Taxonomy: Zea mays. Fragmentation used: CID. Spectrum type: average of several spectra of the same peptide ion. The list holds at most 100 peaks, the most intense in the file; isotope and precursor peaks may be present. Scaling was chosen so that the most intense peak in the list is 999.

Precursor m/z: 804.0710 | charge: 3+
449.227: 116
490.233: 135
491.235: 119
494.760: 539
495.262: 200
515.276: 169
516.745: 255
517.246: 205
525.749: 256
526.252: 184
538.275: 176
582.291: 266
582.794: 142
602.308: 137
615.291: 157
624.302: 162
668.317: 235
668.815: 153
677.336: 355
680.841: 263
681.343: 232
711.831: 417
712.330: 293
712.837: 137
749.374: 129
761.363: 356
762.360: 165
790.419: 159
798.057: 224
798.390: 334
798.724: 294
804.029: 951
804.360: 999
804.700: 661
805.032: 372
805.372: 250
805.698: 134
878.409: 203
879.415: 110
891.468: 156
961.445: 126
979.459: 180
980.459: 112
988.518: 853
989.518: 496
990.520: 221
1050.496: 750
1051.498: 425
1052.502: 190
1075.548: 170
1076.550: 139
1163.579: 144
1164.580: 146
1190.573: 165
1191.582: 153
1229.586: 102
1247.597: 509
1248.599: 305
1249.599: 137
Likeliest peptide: KSEGLSFETAIGDSPTIDLTSNK
Posterior probability: 99%
Matched intensity: 77% | Bond coverage: 15 of 22
What each peak is: {"449.227": "y4", "490.233": "b9++", "494.760": "y9++", "495.262": "y9++ isotope", "515.276": "b5", "516.745": "b10-H2O++", "517.246": "b10-H2O++ isotope", "525.749": "b10++", "526.252": "b10++ isotope", "538.275": "y10++", "582.291": "b11++", "582.794": "b11++ isotope", "602.308": "b6", "615.291": "y12-H2O++", "624.302": "y12++", "668.317": "b13++", "668.815": "b13++ isotope", "677.336": "y6", "680.841": "y13++", "681.343": "y13++ isotope", "711.831": "b14++", "712.330": "b14++ isotope", "712.837": "b14++ 2nd isotope", "749.374": "b7", "761.363": "y22+++", "790.419": "y7", "798.057": "precursor-H2O+++", "798.390": "precursor-H2O+++ isotope", "798.724": "precursor-H2O+++ 2nd isotope", "878.409": "b8", "879.415": "b8 isotope", "891.468": "y8", "961.445": "b9-H2O", "979.459": "b9", "980.459": "b9 isotope", "988.518": "y9", "989.518": "y9 isotope", "990.520": "y9 2nd isotope", "1050.496": "b10", "1051.498": "b10 isotope", "1052.502": "b10 2nd isotope", "1075.548": "y10", "1076.550": "y10 isotope", "1163.579": "b11", "1164.580": "b11 isotope", "1190.573": "y11", "1191.582": "y11 isotope", "1229.586": "y12-H2O", "1247.597": "y12", "1248.599": "y12 isotope", "1249.599": "y12 2nd isotope"}